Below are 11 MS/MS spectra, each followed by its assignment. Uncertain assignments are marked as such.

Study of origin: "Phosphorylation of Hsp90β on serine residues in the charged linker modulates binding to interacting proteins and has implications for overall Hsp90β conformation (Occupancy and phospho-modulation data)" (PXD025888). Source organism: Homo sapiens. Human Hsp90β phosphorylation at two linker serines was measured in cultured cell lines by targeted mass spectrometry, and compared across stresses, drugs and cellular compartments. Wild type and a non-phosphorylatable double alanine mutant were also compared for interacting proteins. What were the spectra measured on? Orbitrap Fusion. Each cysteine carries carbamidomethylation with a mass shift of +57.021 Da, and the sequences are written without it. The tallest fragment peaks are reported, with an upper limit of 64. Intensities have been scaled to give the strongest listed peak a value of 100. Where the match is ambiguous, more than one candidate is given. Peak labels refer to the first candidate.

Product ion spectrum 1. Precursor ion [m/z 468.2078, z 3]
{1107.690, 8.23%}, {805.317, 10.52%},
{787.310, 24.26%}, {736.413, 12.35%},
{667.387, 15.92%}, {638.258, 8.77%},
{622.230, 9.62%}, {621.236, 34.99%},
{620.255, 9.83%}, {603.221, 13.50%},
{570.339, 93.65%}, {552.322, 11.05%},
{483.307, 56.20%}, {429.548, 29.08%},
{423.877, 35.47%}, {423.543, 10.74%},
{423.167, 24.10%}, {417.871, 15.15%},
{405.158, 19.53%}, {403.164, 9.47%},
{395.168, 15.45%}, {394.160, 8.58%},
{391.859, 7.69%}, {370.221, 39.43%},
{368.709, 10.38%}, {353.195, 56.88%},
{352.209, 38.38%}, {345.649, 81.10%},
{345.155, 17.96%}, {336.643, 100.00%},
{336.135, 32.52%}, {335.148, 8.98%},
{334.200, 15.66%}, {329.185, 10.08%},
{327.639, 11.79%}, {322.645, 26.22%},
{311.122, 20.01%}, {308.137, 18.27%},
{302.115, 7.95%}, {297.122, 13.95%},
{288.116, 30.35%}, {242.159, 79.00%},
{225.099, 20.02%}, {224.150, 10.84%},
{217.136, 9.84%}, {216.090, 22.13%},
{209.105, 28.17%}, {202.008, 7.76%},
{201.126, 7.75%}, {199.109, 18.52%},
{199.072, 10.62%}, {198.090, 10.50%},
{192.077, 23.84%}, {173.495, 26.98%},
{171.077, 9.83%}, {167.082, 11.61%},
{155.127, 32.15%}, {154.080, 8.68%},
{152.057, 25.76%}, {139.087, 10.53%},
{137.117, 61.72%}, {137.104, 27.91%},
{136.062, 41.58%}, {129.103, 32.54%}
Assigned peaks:
y1: 155.127
y2: 242.159
y3: 370.221
y4: 483.307
y5: 570.339
y6: 667.387
y6 2+: 334.200
y1-H2O: 137.117
y2-H2O: 224.150
y3-H2O: 352.209
y3-NH3: 353.195
y5-H2O: 552.322
y7-H3PO4: 736.413
y7-H3PO4 2+: 368.709
b2-H2O: 198.090
b2-NH3: 199.072
b3-H2O: 335.148
b3-NH3: 336.135
b4-NH3: 423.167
b6-H3PO4: 638.258
int SLQ: 329.185
Best match: QSHSES[Phospho]PSLQSK[Label:13C(6)15N(2)]
Confidence: strong
Other possibilities: -

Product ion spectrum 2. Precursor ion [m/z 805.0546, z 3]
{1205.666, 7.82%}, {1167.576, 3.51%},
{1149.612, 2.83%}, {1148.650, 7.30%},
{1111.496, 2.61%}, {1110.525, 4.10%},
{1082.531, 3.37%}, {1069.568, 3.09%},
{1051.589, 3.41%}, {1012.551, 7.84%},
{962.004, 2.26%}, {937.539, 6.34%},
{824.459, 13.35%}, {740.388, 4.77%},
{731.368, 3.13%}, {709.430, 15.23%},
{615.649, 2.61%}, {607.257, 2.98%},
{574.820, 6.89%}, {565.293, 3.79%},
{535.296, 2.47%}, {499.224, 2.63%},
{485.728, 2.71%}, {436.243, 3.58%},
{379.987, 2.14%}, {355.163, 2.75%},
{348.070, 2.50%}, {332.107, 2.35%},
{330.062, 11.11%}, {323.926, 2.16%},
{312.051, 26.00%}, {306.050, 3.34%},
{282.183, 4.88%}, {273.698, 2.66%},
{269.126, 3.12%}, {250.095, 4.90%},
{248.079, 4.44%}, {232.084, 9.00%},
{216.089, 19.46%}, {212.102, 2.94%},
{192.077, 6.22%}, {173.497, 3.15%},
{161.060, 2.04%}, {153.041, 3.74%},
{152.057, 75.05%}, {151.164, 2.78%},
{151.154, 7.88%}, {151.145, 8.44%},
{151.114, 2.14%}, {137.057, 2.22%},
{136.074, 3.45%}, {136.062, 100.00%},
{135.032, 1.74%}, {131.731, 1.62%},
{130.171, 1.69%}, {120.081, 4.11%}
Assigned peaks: none made
Best match: unassigned

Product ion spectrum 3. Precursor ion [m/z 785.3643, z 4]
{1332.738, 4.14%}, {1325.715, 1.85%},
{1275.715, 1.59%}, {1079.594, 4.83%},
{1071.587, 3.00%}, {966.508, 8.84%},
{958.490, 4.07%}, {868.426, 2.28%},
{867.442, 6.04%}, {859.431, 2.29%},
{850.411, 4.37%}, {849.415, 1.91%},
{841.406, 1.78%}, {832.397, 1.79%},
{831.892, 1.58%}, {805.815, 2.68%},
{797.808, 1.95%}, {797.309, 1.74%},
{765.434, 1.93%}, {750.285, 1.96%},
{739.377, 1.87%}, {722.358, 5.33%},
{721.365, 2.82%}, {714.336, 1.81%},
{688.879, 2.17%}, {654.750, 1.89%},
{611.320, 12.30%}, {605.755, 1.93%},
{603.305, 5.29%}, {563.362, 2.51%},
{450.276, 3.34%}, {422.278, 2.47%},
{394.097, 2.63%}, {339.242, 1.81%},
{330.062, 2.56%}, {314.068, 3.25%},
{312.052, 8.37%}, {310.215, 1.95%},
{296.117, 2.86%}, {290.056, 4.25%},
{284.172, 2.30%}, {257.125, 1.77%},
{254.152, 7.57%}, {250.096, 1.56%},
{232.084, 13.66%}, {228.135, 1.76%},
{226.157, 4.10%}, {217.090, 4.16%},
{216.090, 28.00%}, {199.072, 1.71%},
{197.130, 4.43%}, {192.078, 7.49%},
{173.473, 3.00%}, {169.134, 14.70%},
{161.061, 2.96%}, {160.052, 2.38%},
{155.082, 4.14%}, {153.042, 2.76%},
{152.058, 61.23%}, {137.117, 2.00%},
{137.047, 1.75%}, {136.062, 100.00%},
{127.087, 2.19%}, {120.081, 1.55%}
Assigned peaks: none made
Best match: no peptide assigned

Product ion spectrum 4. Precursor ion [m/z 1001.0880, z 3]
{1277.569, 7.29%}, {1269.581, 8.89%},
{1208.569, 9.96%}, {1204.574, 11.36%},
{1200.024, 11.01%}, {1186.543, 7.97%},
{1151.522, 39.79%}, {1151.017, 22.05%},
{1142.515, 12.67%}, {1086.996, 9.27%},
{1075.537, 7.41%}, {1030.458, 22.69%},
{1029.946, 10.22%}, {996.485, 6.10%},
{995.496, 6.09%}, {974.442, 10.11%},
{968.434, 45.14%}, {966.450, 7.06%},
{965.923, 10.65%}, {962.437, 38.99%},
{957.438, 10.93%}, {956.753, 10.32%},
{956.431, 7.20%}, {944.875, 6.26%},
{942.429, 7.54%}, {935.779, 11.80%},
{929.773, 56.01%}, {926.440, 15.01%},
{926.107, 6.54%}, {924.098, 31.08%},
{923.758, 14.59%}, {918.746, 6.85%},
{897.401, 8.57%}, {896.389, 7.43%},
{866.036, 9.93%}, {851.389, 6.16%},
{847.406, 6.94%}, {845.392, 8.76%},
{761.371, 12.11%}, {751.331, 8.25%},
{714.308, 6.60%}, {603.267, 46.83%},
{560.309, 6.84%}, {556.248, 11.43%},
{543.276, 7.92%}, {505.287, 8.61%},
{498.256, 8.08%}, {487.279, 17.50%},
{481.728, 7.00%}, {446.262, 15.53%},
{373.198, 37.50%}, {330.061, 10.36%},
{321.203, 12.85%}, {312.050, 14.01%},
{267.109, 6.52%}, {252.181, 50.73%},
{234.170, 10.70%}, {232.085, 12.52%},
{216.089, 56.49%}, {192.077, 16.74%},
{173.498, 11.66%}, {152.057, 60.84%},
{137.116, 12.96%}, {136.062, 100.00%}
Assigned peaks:
y2: 252.181
y5: 603.267
y7: 845.392
y8: 974.442
y9 2+: 556.248
y12 2+: 751.331
b4: 446.262
b5: 560.309
b8: 847.406
b9: 962.437
b9 2+: 481.728
b10: 1075.537
b11: 1204.574
b20 2+: 1200.024
y1-H2O: 137.116
y2-H2O: 234.170
y3-H3PO4: 321.203
y5-H3PO4: 505.287
y6-H2O: 714.308
y8-H2O: 956.431
b5-NH3: 543.276
b11-H2O: 1186.543
b18-H3PO4 2+: 1029.946
b20-H3PO4 2+: 1151.017
precursor-H3PO4 3+: 968.434
b18-H3PO4 2+ isotope: 1030.458
b20-H3PO4 2+ isotope: 1151.522
Best match: K[Label:13C(6)15N(2)]TAHNSEADLEES[Phospho]FNEHELEPSS[Phospho]PK[Label:13C(6)15N(2)]
Confidence: strong
Other possibilities: -

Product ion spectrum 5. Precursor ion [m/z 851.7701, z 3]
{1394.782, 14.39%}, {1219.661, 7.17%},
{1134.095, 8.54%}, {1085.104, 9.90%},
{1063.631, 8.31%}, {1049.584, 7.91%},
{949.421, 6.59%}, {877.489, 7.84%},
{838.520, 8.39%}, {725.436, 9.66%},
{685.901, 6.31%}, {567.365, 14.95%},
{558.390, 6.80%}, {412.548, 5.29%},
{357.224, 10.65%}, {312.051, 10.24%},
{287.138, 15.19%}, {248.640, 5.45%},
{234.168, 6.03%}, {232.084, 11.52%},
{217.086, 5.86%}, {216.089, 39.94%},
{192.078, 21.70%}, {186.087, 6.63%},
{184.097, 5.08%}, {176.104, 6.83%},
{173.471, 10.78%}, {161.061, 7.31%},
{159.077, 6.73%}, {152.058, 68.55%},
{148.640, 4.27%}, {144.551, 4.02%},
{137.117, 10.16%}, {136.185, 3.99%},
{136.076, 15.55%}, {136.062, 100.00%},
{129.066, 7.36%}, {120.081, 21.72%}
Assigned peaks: none made
Best match: no confident match

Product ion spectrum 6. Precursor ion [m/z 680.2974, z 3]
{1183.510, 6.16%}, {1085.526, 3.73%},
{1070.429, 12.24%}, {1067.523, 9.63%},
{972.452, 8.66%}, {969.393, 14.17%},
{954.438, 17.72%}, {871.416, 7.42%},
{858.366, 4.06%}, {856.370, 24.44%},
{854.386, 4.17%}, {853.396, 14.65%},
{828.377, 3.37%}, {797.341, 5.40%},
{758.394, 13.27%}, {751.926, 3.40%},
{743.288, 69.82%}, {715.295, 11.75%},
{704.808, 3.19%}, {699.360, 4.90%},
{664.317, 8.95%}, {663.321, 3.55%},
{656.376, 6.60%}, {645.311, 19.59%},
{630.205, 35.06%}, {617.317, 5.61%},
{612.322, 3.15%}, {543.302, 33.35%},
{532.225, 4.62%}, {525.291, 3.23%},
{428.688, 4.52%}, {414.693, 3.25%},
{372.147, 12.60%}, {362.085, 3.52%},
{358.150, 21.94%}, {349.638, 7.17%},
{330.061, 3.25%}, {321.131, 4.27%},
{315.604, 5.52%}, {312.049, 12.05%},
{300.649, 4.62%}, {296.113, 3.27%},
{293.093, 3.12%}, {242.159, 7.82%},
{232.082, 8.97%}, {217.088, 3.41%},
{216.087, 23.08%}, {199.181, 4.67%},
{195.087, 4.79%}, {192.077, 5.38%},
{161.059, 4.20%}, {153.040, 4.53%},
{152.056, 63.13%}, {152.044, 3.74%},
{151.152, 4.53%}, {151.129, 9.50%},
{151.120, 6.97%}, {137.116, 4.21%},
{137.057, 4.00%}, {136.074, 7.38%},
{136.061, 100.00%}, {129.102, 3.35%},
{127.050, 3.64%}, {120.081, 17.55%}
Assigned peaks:
y2: 242.159
y5: 543.302
y10: 1070.429
y11: 1183.510
b2: 195.087
b3: 362.085
b6: 630.205
b6 2+: 315.604
b7: 743.288
b7 2+: 372.147
b8: 856.370
b8 2+: 428.688
y1-H2O: 137.116
y5-H2O: 525.291
y6-H3PO4: 612.322
y7-H3PO4: 699.360
y10-H3PO4: 972.452
y11-H3PO4: 1085.526
b4-H3PO4: 321.131
b6-H3PO4: 532.225
b7-H3PO4: 645.311
b8-H3PO4: 758.394
a7: 715.295
a8: 828.377
F immonium: 120.081
Best match: HGS[Phospho]GPNIILTGDSS[Phospho]PGFSK[Label:13C(6)15N(2)]
Confidence: strong
Other possibilities: HGS[Phospho]GPNIILTGDS[Phospho]SPGFSK[Label:13C(6)15N(2)], very weak
Positional isomers that this scan does not fully resolve.

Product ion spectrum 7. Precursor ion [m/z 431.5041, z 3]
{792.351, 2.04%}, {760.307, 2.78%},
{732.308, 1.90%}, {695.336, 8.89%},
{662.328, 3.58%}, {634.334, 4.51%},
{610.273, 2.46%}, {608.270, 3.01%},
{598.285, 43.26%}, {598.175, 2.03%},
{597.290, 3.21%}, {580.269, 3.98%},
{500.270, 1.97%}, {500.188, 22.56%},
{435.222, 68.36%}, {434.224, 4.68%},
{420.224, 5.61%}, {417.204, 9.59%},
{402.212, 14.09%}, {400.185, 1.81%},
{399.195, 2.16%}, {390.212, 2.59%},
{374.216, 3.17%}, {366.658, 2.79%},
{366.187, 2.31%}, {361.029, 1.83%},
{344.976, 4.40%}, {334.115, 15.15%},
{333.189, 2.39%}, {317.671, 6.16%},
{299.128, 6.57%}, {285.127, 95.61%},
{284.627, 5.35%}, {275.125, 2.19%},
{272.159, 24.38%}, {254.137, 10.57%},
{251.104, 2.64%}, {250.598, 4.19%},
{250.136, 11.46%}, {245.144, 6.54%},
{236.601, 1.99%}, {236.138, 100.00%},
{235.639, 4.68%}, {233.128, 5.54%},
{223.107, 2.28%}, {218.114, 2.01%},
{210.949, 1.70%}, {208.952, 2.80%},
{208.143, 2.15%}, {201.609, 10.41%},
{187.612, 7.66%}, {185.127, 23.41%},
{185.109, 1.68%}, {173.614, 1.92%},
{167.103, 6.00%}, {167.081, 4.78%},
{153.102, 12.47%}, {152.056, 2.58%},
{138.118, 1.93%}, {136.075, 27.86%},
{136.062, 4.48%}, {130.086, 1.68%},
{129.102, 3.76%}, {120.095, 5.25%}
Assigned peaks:
y1: 185.127
y2: 272.159
y3: 435.222
y3 2+: 218.114
y4: 598.285
y5: 695.336
b2: 334.115
y4-H2O: 580.269
b2-H3PO4: 236.138
b3-H3PO4: 333.189
b4-H3PO4: 500.188
b4-H3PO4 2+: 250.598
b5-H3PO4 2+: 299.128
b6-H3PO4: 760.307
int YS-CO: 223.107
int YS: 251.104
Y immonium: 136.075
Best match: R[Label:13C(6)15N(4)]S[Phospho]PS[Phospho]PYYSR[Label:13C(6)15N(4)]
Confidence: very strong
Other possibilities: -

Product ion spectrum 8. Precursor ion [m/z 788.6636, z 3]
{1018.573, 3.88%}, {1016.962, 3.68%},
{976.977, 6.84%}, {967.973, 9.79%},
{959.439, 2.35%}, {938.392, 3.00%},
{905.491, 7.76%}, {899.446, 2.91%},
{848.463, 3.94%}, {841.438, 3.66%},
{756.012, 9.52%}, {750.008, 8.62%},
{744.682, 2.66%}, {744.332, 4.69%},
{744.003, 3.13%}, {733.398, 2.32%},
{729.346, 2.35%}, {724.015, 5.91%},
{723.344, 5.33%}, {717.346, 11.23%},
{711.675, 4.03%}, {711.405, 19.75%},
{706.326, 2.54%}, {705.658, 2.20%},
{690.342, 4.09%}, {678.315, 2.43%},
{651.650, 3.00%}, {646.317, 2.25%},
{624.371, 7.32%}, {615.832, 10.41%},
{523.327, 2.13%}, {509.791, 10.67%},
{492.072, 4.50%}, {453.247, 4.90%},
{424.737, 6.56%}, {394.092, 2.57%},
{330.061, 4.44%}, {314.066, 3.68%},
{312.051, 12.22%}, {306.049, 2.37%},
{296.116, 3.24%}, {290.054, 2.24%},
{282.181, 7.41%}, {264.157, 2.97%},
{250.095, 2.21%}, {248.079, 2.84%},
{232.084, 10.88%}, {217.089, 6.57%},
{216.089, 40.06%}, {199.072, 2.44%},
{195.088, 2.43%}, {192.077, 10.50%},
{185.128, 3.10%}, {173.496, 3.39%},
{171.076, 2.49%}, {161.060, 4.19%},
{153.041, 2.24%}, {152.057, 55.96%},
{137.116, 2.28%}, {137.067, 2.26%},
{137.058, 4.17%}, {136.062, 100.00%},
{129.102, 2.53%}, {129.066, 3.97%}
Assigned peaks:
y1: 185.128
y2: 282.181
y4: 523.327
y5: 624.371
y6: 711.405
y7: 848.463
y7 2+: 424.737
y8: 905.491
y8 2+: 453.247
y9: 1018.573
y9 2+: 509.791
y11 2+: 615.832
y13-H3PO4 2+: 733.398
y15-H3PO4 2+: 841.438
b2-NH3: 199.072
precursor-H3PO4 3+: 756.012
Best match: TNSS[Phospho]DSER[Label:13C(6)15N(4)]S[Phospho]PDLGHSTQIPR[Label:13C(6)15N(4)]
Confidence: weak
Other possibilities: TNS[Phospho]SDSER[Label:13C(6)15N(4)]S[Phospho]PDLGHSTQIPR[Label:13C(6)15N(4)], weak
Positional isomers that this scan does not fully resolve.

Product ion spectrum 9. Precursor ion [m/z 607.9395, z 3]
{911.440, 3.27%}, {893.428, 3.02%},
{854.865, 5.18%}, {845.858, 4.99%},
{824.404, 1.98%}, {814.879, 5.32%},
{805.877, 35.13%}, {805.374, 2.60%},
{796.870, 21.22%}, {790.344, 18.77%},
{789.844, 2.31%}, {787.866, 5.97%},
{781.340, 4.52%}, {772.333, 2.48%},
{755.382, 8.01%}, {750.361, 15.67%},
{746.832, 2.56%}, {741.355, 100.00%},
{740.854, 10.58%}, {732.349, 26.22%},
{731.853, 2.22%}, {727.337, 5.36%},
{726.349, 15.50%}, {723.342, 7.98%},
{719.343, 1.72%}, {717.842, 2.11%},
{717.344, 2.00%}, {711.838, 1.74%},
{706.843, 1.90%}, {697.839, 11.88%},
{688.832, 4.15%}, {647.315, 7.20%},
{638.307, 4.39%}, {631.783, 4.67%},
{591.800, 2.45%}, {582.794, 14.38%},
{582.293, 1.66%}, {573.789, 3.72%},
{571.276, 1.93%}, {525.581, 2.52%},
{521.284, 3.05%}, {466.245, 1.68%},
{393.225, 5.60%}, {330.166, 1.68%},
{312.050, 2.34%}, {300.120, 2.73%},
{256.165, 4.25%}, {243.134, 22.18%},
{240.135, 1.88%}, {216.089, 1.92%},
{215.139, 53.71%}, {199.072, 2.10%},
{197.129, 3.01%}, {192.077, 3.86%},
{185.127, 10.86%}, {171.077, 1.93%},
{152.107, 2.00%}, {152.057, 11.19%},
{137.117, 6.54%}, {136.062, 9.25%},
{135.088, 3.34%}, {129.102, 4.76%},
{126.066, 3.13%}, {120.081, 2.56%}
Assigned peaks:
y1: 185.127
y2: 256.165
y3: 393.225
y4: 521.284
y6: 755.382
y10 2+: 631.783
y12 2+: 746.832
y13 2+: 790.344
y14 2+: 854.865
b2: 243.134
b3: 330.166
y7-H2O: 824.404
y8-H2O: 911.440
y10-H3PO4 2+: 582.794
y11-H3PO4 2+: 647.315
y12-H3PO4 2+: 697.839
y13-H3PO4 2+: 741.355
y13-H2O 2+: 781.340
y14-H3PO4 2+: 805.877
y14-H2O 2+: 845.858
a2: 215.139
F immonium: 120.081
Best match: LESTES[Phospho]R[Label:13C(6)15N(4)]SSFSQHAR[Label:13C(6)15N(4)]
Confidence: weak
Other possibilities: LESTESR[Label:13C(6)15N(4)]SS[Phospho]FSQHAR[Label:13C(6)15N(4)], very weak; LESTESR[Label:13C(6)15N(4)]S[Phospho]SFSQHAR[Label:13C(6)15N(4)], very weak
Positional isomers that this scan does not fully resolve.

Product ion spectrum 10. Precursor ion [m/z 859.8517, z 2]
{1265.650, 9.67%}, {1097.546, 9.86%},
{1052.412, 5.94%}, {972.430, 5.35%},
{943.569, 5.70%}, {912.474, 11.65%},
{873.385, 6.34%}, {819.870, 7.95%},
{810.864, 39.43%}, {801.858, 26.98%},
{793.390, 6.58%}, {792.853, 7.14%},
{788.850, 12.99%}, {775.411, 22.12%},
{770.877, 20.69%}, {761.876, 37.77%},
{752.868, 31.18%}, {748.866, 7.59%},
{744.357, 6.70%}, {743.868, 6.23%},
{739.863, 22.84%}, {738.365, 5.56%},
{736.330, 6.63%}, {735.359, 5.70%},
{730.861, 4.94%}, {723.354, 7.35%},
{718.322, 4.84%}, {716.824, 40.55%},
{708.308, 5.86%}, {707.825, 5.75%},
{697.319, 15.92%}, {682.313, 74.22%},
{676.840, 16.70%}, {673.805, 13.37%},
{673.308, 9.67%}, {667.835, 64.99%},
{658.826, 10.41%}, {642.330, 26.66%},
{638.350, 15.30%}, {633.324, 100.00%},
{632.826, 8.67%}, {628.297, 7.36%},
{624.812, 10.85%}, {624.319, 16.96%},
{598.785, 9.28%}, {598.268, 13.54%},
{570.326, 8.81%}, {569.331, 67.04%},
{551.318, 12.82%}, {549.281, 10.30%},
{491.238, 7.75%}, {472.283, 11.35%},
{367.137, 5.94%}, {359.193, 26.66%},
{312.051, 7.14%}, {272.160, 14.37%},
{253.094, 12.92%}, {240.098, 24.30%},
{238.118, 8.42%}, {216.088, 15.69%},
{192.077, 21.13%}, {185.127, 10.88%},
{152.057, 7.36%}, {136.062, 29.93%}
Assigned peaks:
y1: 185.127
y2: 272.160
y3: 359.193
y5: 569.331
y6: 736.330
y7: 873.385
y10 2+: 598.268
y12 2+: 682.313
y5-H2O: 551.318
y6-H3PO4: 638.350
y6-H2O: 718.322
y7-H3PO4: 775.411
y8-H3PO4: 912.474
y10-H3PO4: 1097.546
y10-H3PO4 2+: 549.281
y12-H3PO4: 1265.650
y12-H3PO4 2+: 633.324
y12-H2O 2+: 673.308
y12-NH3 2+: 673.805
y13-H3PO4 2+: 716.824
precursor-H3PO4 2+: 810.864
int PAGQH: 491.238
int PAGQHH: 628.297
y5 isotope: 570.326
Best match: STS[Phospho]PAGQHHS[Phospho]PISSR[Label:13C(6)15N(4)]
Confidence: moderate
Other possibilities: S[Phospho]TSPAGQHHS[Phospho]PISSR[Label:13C(6)15N(4)], very weak; ST[Phospho]SPAGQHHS[Phospho]PISSR[Label:13C(6)15N(4)], very weak
Positional isomers that this scan does not fully resolve.

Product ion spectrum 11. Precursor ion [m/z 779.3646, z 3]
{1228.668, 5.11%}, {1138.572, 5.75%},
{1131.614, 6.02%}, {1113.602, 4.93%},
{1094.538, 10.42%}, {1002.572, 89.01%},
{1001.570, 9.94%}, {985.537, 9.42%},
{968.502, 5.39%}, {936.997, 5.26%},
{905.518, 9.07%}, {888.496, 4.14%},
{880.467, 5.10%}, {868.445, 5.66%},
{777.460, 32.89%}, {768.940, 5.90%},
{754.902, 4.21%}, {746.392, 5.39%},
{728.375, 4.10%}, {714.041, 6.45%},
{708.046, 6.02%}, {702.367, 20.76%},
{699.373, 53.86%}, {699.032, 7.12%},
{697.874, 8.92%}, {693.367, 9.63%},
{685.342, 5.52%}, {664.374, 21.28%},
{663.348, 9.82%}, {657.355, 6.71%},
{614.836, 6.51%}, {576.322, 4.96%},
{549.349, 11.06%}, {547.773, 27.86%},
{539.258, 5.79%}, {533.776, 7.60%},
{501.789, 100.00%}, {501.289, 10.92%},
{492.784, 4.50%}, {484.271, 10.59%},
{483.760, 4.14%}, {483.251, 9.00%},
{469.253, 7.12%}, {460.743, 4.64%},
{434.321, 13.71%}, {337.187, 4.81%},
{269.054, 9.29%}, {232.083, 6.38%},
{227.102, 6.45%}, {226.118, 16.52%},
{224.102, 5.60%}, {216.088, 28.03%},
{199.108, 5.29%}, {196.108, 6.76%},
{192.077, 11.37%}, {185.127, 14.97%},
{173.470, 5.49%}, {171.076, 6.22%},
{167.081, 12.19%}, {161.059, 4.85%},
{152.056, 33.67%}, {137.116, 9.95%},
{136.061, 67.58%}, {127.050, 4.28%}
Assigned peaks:
y1: 185.127
y3: 434.321
y4: 549.349
y5: 664.374
y6: 777.460
y7: 905.518
y8: 1002.572
y8 2+: 501.789
y9: 1131.614
y10: 1228.668
y10 2+: 614.836
b2: 269.054
y7-NH3: 888.496
y8-NH3: 985.537
y8-H2O 2+: 492.784
y9-H2O: 1113.602
y12-H3PO4 2+: 697.874
y13-H3PO4 2+: 754.902
y15-H3PO4 2+: 880.467
b2-H3PO4: 171.076
b7-H3PO4: 746.392
int PE-CO: 199.108
int PQ: 226.118
int PE: 227.102
int PLK[Label:13C(6)15N(2)]DN: 576.322
Best match: TS[Phospho]PLK[Label:13C(6)15N(2)]DNPS[Phospho]PEPQLDDIK[Label:13C(6)15N(2)]R[Label:13C(6)15N(4)]
Confidence: strong
Other possibilities: -